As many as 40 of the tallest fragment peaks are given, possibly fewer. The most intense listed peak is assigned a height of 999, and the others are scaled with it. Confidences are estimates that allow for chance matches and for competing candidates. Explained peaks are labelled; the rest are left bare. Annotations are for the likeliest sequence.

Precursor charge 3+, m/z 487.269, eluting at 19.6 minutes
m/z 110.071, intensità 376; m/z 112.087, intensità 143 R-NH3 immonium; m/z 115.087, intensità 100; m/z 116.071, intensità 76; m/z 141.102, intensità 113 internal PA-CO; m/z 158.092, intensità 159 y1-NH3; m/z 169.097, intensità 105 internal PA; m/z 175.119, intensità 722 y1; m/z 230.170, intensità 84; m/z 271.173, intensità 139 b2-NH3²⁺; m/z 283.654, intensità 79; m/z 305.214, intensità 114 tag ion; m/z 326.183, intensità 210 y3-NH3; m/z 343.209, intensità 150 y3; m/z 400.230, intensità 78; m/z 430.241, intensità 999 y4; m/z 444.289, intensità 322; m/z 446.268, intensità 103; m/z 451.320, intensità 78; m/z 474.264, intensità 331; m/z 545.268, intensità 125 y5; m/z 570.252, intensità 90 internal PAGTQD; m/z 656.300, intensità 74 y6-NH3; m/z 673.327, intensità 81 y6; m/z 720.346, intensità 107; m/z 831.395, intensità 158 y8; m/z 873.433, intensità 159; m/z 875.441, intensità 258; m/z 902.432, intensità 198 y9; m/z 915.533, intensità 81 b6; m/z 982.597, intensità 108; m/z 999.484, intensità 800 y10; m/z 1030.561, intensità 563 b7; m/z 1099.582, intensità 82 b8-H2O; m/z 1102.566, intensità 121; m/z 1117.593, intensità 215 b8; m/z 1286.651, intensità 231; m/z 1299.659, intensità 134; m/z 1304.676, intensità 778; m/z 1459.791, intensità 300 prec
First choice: [+304.2071]-RPAGTQDSPAR - 0.99
Molecular formula: C54[13C]7H103N19[15N]2O20
Intensity explained: 61%
Bonds covered: 8 of 10
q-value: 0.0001
Protein: Collagen alpha-2(XI) chain (Col11a2, Q64739)
Protein positions: 1559-1569
Precursor neutral mass: 1458.785 Da
Order taken from the database: G4-T5, P9-A10

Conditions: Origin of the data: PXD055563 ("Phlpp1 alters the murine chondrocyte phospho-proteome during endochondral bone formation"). Derived from Mus musculus. Recorded for this sample: material: chondrocytes; extract: total protein (unenriched); fraction: 08. Protein cleavage by trypsin. The instrument was Orbitrap Fusion Lumos.